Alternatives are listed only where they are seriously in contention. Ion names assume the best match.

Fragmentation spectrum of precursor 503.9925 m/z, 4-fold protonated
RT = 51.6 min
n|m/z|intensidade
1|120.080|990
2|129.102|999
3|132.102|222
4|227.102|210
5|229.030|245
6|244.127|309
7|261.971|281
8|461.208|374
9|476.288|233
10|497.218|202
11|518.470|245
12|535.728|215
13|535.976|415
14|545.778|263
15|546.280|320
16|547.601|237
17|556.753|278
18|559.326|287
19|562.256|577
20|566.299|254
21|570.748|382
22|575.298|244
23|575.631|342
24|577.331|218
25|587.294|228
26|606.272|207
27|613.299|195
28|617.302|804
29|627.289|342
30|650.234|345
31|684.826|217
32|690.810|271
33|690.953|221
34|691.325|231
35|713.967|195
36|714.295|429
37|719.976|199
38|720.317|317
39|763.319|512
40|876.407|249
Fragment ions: 461.208 = y4 | 562.256 = y5 +T | 617.302 = b10++ | 120.080 = Imm-F
Likeliest peptide: KGDYHRYLAEFATGNDR (prob. 0.60)
Precursor neutral mass: 2011.941 Da

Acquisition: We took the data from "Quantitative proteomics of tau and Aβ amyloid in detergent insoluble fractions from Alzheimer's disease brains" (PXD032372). Sample: Homo sapiens. Protease: Lys-N. Acquisition: HCD on Orbitrap Eclipse.